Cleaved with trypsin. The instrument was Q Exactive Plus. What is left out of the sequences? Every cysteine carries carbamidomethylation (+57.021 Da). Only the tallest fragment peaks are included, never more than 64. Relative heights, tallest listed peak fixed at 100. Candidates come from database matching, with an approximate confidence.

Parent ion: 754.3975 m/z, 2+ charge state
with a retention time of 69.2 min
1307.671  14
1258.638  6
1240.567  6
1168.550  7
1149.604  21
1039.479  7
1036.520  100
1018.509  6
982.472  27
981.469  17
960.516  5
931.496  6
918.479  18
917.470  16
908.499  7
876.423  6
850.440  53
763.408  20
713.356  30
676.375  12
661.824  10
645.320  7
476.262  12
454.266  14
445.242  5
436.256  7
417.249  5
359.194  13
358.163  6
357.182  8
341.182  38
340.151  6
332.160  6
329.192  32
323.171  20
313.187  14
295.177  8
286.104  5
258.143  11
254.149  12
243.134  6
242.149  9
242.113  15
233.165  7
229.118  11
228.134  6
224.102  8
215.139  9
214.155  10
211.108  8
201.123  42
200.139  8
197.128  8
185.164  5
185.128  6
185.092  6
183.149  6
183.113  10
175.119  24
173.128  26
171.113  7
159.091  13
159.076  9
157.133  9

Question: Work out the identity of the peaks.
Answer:
159.076 → int. GT
159.091 → imm(W)
171.113 → int. LG
173.128 → a2
175.119 → y1
183.113 → b2-H2O
197.128 → int. TI-H2O
201.123 → b2
215.139 → int. TI
258.143 → b3
329.192 → y3
341.182 → b4-H2O
359.194 → b4
445.242 → int. SLFP
454.266 → b5-H2O
476.262 → y4
676.375 → y6
763.408 → y7
850.440 → y8
1018.509 → y9-H2O
1036.520 → y9
1149.604 → y10
1258.638 → b12-H2O
1307.671 → y12

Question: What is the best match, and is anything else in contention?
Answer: SLGTIWSSSLFPGR
Confidence in the match: 0.99

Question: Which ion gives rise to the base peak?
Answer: Peak at m/z 1036.520, assigned y9: the last 9 residues (WSSSLFPGR), charge 1+.

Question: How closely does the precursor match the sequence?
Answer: Referenced to the computed m/z of 754.3988, the error is -1.7 ppm.

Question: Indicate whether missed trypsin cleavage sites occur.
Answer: None were missed.

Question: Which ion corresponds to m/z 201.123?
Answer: m/z 201.123 represents b2, namely the first 2 residues (SL), charge 1+.